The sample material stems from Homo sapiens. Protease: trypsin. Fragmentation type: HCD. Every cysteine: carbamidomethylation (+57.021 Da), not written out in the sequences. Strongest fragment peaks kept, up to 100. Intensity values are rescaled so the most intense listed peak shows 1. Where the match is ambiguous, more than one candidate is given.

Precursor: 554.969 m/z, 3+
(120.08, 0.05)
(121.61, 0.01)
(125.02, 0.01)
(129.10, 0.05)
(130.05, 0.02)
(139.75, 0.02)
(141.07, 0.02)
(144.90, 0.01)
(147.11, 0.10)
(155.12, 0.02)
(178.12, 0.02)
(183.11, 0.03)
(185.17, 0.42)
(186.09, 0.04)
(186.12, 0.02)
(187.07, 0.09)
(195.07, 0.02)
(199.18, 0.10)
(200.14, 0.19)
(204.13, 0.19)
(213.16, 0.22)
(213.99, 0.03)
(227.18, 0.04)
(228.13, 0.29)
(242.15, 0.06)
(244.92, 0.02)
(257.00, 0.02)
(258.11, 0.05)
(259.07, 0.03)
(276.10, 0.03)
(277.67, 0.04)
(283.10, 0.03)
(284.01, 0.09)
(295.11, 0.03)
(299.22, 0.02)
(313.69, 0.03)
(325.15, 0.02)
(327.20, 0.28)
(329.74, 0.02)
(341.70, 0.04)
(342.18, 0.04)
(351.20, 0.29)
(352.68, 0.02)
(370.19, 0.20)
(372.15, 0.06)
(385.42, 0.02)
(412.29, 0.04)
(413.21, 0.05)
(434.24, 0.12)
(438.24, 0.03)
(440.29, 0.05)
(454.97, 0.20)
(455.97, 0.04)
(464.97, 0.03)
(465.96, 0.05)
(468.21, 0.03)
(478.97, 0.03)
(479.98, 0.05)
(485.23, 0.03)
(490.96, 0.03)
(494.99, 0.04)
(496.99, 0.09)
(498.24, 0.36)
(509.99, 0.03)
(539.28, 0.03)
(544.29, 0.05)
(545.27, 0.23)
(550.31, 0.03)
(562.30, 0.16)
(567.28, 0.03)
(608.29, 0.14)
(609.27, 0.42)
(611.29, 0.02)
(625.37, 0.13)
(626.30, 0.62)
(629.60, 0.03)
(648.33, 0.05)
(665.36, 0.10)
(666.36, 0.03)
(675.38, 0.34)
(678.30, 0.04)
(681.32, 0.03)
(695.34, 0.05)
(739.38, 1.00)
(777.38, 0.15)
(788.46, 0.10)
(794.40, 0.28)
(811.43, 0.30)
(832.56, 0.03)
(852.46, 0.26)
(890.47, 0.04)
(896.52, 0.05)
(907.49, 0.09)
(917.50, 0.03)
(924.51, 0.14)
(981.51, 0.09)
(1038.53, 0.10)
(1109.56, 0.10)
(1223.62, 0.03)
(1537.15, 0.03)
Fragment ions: imm F (120.08), y1-H2O (129.10), y1 (147.11), a2 (185.17), internal-NA (186.09), y2-H2O (186.12), internal-GE (187.07), internal-IL-CO (199.18), internal-LN-CO (200.14), y2 (204.13), b2 (213.16), internal-IL (227.18), internal-LN (228.13), internal-LQ (242.15), internal-AGE (258.11), internal-QM(ox) (276.10), b3 (327.20), internal-NLN (342.18), y3 (351.20), y6 2+ (370.19), internal-NAGE (372.15), a4 (412.29), internal-NLNA (413.21), y4-CH4SO (434.24), b4 (440.29), y4 (498.24), y5-CH4SO (562.30), y5-NH3 (609.27), b6 (625.37), y5 (626.30), b7-NH3 (665.36), y6-CH4SO (675.38), y6 (739.38), y7-CH4SO (788.46), b8-NH3 (794.40), b8 (811.43), y7 (852.46), a9 (896.52), b9-NH3 (907.49), y8-CH4SO (917.50), b9 (924.51), y8 (981.51), y9 (1038.53), y10 (1109.56), y11 (1223.62)
Suggested sequence: VLNLNAGEILQM(ox)FGK, secure, 99%
Formula: C74H123N19O22S | Calculated monoisotopic mass: 1661.8811 Da | Matched intensity: 76% | Cleavages seen: 13 of 14 | Species: Homo sapiens | Stretches of unproven order: V1-L2